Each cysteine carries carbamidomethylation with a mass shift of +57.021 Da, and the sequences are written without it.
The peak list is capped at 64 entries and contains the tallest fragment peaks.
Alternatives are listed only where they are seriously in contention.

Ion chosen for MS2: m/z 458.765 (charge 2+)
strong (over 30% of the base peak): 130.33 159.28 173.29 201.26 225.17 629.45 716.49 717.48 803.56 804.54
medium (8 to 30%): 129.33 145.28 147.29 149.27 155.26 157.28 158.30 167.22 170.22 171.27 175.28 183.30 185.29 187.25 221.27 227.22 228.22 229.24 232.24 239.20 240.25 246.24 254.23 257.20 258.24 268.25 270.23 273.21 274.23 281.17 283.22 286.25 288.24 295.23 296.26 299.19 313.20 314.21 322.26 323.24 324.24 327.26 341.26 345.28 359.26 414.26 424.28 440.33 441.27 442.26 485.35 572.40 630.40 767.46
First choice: LSSGINLGR (very strong)
Modifications: none
Calculated mass: 915.5138 Da
Bond coverage: 5 of 8
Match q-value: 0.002
Protein match: Trichohyalin (Tb07.13M20.220, Q57YC0)
Position in protein: 10-18
Order not shown by the fragments: G4-L7
Ions assigned: a2 at 173.29 | y1 at 175.28 | b2 at 201.26 | y2 at 232.24 | b3-H2O at 270.23 | b3 at 288.24 | b4-H2O or y3-H2O at 327.26 | y3 or b4 at 345.28 | b5-H2O at 440.33 | y5 or b6 at 572.40 | y6 at 629.45 | y6 13C at 630.40 | y7 at 716.49 | y7 13C at 717.48 | y8 at 803.56 | y8 13C at 804.54

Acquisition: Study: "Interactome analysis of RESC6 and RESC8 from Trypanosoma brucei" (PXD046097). Sample source (organism): Trypanosoma brucei. The study asks how the organizer protein RESC14 shapes protein interactions within the RNA editing substrate binding complex in Trypanosoma brucei mitochondria. RESC6 and RESC8 were TurboID-tagged in a RESC14 RNAi background, biotinylated mitochondrial proteins were pulled down with streptavidin, and the parental 29-13 cells served as the negative control. The sample: strain: procyclic form 29-13; material: mitochondrial extract; extract: streptavidin pulldown of biotinylated proteins; genotype: RESC6-TurboID, RESC14 RNAi. The digestion used trypsin. Which instrument and fragmentation? Orbitrap Fusion Lumos and HCD. Low-resolution MS/MS; allow 0.5 m/z on fragment masses.